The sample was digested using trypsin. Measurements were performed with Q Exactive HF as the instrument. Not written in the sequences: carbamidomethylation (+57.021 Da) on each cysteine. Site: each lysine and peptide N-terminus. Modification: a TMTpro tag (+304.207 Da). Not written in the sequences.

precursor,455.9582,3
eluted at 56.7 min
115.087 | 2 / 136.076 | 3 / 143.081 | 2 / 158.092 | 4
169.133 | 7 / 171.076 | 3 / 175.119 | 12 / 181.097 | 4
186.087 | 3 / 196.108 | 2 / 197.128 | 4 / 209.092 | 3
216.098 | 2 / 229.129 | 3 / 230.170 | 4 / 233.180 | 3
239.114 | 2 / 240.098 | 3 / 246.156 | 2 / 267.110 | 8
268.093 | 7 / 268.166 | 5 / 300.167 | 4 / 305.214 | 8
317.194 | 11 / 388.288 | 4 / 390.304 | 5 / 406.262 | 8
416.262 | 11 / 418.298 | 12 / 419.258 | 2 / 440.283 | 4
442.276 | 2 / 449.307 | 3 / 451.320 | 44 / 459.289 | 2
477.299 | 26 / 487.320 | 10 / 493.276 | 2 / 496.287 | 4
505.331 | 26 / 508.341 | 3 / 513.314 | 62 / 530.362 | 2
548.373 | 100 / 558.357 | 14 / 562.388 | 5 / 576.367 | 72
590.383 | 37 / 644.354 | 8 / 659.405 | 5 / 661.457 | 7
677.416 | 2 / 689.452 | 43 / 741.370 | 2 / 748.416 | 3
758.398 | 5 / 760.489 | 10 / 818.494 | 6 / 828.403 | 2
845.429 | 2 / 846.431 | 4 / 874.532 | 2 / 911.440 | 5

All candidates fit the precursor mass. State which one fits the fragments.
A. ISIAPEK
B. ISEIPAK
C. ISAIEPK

C, i.e. ISAIEPK. Series b and y, matched ions: 5 for A, 3 for B and 8 for C.

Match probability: 0.99
Ions assigned:
305.214,whole tag
390.304,a1
418.298,b1
451.320,y1
487.320,b2-18
505.331,b2
530.362,y2-18
548.373,y2
558.357,b3-18
576.367,b3
659.405,y3-18
661.457,a4
677.416,y3
689.452,b4
818.494,b5